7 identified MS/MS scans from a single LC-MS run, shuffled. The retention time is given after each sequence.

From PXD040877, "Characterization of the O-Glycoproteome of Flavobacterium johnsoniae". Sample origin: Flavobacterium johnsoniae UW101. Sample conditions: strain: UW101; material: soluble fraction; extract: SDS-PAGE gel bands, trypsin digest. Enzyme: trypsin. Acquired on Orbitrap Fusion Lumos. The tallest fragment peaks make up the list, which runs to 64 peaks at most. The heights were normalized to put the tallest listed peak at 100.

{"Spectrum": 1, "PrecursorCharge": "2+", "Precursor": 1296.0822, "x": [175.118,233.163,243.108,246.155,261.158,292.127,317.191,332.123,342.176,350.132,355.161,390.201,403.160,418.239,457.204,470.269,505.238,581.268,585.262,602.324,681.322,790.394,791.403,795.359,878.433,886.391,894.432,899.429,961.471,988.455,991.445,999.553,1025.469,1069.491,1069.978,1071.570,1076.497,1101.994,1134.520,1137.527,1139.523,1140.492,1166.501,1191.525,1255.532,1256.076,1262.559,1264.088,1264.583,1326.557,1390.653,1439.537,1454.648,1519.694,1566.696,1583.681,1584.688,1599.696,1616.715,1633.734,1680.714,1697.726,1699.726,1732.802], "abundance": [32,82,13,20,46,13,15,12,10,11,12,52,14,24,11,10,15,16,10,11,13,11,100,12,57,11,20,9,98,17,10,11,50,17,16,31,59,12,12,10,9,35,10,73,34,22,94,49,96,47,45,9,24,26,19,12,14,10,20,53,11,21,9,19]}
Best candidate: FIEYGANVNEKADDM[Oxidation]SPLM[Dioxidation]TAAR [90%]
Annotation:
* 175.118 = y(1)
* 246.155 = y(2)
* 317.191 = y(3)
* 418.239 = y(4)
* 581.268 = y(5)
* 791.403 = y(7)
* 878.433 = y(8)
* 1025.469 = y(9)
* 1140.492 = y(10)
* 1255.532 = y(11)
* 1326.557 = y(12)
* 1454.648 = y(13)
* 1583.681 = y(14)
* 1697.726 = y(15)
* 991.445 = y(18)++
* 261.158 = b(2)
* 390.201 = b(3)
* 681.322 = b(6)
* 795.359 = b(7)
* 894.432 = b(8)
* 1137.527 = b(10)
* 1566.696 = b(14)
* 961.471 = y(9)-CH4SO
* 1076.497 = y(10)-CH4SO
* 1191.525 = y(11)-CH4SO
* 1262.559 = y(12)-CH4SO
* 1390.653 = y(13)-CH4SO
* 1519.694 = y(14)-CH4SO
* 1633.734 = y(15)-CH4SO
* 1680.714 = y(15)-NH3
* 1732.802 = y(16)-CH4SO
* 233.163 = a(2)
* 1264.088 = p-CH4SO++
* 243.108 = GAN internal
* 292.127 = YGA internal
* 332.123 = M[Oxidation]SP internal
* 342.176 = GANV internal
* 350.132 = EYG internal
* 457.204 = NVNE internal
* 1264.583 = p-CH4SO++ 13C
* 1584.688 = y(14) 13C
Retention time: 30.7 min

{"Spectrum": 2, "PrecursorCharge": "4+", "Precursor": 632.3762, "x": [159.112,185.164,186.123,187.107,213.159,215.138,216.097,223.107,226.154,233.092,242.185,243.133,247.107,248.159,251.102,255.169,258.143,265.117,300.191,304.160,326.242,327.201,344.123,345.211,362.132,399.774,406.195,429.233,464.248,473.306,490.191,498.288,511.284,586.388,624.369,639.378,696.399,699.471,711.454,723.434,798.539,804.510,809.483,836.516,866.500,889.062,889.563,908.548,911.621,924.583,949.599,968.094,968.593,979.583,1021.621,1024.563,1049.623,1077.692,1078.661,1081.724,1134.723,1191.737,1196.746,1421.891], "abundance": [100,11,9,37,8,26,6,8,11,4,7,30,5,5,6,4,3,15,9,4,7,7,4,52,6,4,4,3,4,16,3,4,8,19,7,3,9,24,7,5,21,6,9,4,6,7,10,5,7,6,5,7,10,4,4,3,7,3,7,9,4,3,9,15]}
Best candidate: SVLEYSAGLGKPKN[Deamidated]GIIVIIKPTK [98%]
Annotation:
* 248.159 = y(2)
* 345.211 = y(3)
* 473.306 = y(4)
* 586.388 = y(5)
* 699.471 = y(6)
* 798.539 = y(7)
* 399.774 = y(7)++
* 911.621 = y(8)
* 1081.724 = y(10)
* 1196.746 = y(11)
* 1421.891 = y(13)
* 711.454 = y(13)++
* 889.062 = y(17)++
* 924.583 = y(18)++
* 968.094 = y(19)++
* 1049.623 = y(20)++
* 187.107 = b(2)
* 300.191 = b(3)
* 429.233 = b(4)
* 327.201 = y(3)-H2O
* 159.112 = a(2)
* 185.164 = VL-CO internal
* 186.123 = GK internal
* 213.159 = VL internal
* 215.138 = LE-CO internal
* 216.097 = SAG internal
* 223.107 = YS-CO internal
* 226.154 = KP internal
* 233.092 = YS-H2O internal
* 242.185 = IK internal
* 243.133 = LE internal
* 251.102 = YS internal
* 326.242 = IIV internal
* 406.195 = LEY internal
* 511.284 = PKN[Deamidated]GI internal
* 624.369 = PKN[Deamidated]GII internal
* 889.563 = y(17)++ 13C
* 968.593 = y(19)++ 13C
Retention time: 33.5 min

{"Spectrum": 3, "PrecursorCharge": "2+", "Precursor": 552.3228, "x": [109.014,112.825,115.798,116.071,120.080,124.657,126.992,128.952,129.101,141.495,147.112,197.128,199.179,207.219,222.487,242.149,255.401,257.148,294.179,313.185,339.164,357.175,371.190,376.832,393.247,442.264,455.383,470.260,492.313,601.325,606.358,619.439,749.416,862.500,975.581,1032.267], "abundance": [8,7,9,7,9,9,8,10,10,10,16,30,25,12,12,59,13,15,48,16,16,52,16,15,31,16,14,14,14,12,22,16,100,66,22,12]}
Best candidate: GALLE[Methyl]NVVFK [90%]
Annotation:
* 147.112 = y(1)
* 294.179 = y(2)
* 393.247 = y(3)
* 492.313 = y(4)
* 606.358 = y(5)
* 749.416 = y(6)
* 862.500 = y(7)
* 975.581 = y(8)
* 242.149 = b(3)
* 129.101 = y(1)-H2O
* 257.148 = LE[Methyl] internal
* 313.185 = NVV internal
* 339.164 = E[Methyl]NV-H2O internal
* 357.175 = E[Methyl]NV internal
* 371.190 = LE[Methyl]N internal
* 470.260 = LE[Methyl]NV internal
* 120.080 = imm(F)
Retention time: 37.9 min

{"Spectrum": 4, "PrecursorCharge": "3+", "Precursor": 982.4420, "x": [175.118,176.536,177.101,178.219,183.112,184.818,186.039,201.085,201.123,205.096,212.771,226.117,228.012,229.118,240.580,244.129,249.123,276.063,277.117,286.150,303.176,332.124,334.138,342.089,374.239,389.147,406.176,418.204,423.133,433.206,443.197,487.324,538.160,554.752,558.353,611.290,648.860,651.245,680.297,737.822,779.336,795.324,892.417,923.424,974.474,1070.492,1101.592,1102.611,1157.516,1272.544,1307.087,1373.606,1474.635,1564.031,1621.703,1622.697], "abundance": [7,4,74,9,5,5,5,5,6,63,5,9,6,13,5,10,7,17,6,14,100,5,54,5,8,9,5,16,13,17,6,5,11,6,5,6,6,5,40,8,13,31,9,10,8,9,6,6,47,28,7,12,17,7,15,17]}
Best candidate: GFEVLDC[Carbamidomethyl]FDKIFTTN[Deamidated]SFKDFDDQR [99%]
Annotation:
* 175.118 = y(1)
* 303.176 = y(2)
* 418.204 = y(3)
* 680.297 = y(5)
* 795.324 = y(6)
* 923.424 = y(7)
* 1070.492 = y(8)
* 1157.516 = y(9)
* 1272.544 = y(10)
* 1474.635 = y(12)
* 737.822 = y(12)++
* 1621.703 = y(13)
* 205.096 = b(2)
* 334.138 = b(3)
* 433.206 = b(4)
* 286.150 = y(2)-NH3
* 177.101 = a(2)
* 201.123 = EV-CO internal
* 229.118 = EV internal
* 244.129 = DK internal
* 249.123 = FT internal
* 276.063 = DC[Carbamidomethyl] internal
* 277.117 = FE internal
* 389.147 = LDC[Carbamidomethyl] internal
* 423.133 = DC[Carbamidomethyl]F internal
* 538.160 = DC[Carbamidomethyl]FD internal
* 1622.697 = y(13) 13C
Retention time: 45.9 min

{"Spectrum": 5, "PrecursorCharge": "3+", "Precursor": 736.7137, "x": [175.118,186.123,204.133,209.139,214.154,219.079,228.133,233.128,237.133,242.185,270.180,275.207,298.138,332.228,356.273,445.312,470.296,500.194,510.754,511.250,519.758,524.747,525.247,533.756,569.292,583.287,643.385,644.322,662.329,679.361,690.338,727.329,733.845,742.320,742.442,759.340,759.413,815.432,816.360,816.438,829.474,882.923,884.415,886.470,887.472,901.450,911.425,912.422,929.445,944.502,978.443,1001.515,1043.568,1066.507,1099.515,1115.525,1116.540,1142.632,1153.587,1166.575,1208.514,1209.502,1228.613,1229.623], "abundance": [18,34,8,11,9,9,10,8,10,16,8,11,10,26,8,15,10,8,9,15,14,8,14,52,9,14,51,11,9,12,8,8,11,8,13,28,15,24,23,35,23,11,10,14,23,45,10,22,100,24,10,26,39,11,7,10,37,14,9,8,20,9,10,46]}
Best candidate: QIMRDN[Deamidated]GIHVVDSPAEIGKK [95%]
Annotation:
* 275.207 = y(2)
* 332.228 = y(3)
* 445.312 = y(4)
* 742.442 = y(7)
* 829.474 = y(8)
* 944.502 = y(9)
* 1043.568 = y(10)
* 1142.632 = y(11)
* 644.322 = b(5)
* 759.340 = b(6)
* 816.360 = b(7)
* 929.445 = b(8)
* 1066.507 = b(9)
* 533.756 = b(9)++
* 583.287 = b(10)++
* 690.338 = b(12)++
* 733.845 = b(13)++
* 742.320 = b(6)-NH3
* 912.422 = b(8)-NH3
* 524.747 = b(9)-H2O++
* 525.247 = b(9)-NH3++
* 214.154 = a(2)
* 901.450 = a(8)
* 186.123 = GK internal
* 209.139 = HV-CO internal
* 237.133 = HV internal
* 298.138 = PAE internal
Retention time: 27.1 min

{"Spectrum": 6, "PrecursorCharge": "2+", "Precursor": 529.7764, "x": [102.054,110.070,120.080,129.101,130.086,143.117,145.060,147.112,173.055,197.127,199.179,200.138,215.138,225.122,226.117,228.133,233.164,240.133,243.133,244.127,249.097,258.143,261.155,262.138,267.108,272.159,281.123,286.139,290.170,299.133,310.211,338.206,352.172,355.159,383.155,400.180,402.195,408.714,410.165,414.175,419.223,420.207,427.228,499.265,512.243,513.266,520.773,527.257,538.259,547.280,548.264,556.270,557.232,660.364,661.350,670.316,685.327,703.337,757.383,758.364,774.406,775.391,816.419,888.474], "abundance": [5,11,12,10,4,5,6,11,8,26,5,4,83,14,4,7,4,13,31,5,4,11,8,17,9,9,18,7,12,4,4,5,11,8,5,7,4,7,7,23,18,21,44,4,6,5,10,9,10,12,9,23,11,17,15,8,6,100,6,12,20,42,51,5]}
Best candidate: ELIFEHE[Methyl]K [90%]
Annotation:
* 147.112 = y(1)
* 290.170 = y(2)
* 427.228 = y(3)
* 556.270 = y(4)
* 703.337 = y(5)
* 352.172 = y(5)++
* 816.419 = y(6)
* 408.714 = y(6)++
* 243.133 = b(2)
* 129.101 = y(1)-H2O
* 130.086 = y(1)-NH3
* 272.159 = y(2)-H2O
* 538.259 = y(4)-H2O
* 685.327 = y(5)-H2O
* 225.122 = b(2)-H2O
* 338.206 = b(3)-H2O
* 102.054 = a(1)
* 215.138 = a(2)
* 520.773 = p-H2O++
* 249.097 = EH-H2O internal
* 267.108 = EH internal
* 281.123 = HE[Methyl] internal
* 410.165 = EHE[Methyl] internal
* 414.175 = FEH internal
* 527.257 = IFEH internal
* 557.232 = FEHE[Methyl] internal
* 110.070 = imm(H)
* 120.080 = imm(F)
Retention time: 27.2 min

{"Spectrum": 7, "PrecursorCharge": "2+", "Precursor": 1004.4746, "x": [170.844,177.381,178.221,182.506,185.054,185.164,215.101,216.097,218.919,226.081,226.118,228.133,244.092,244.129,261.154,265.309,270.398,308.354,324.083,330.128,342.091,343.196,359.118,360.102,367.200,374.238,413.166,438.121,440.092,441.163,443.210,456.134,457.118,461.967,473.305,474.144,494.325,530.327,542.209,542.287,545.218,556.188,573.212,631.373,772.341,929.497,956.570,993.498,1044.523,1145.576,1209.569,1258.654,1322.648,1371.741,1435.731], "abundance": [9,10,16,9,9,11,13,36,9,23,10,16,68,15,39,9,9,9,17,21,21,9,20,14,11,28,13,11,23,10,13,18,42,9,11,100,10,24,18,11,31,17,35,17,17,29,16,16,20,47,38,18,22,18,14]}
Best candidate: NEDDVLITDGTGM[Oxidation]TGVINK [99%]
Annotation:
* 261.154 = y(2)
* 374.238 = y(3)
* 473.305 = y(4)
* 530.327 = y(5)
* 631.373 = y(6)
* 993.498 = y(10)
* 1209.569 = y(12)
* 1322.648 = y(13)
* 1435.731 = y(14)
* 244.092 = b(2)
* 359.118 = b(3)
* 474.144 = b(4)
* 573.212 = b(5)
* 244.129 = y(2)-NH3
* 929.497 = y(10)-CH4SO
* 1044.523 = y(11)-CH4SO
* 1145.576 = y(12)-CH4SO
* 1258.654 = y(13)-CH4SO
* 1371.741 = y(14)-CH4SO
* 226.081 = b(2)-H2O
* 342.091 = b(3)-NH3
* 456.134 = b(4)-H2O
* 457.118 = b(4)-NH3
* 556.188 = b(5)-NH3
* 216.097 = a(2)
* 545.218 = a(5)
* 215.101 = DV internal
* 228.133 = IN internal
* 330.128 = DDV internal
* 360.102 = EDD internal
* 443.210 = DDVL internal
Retention time: 33.8 min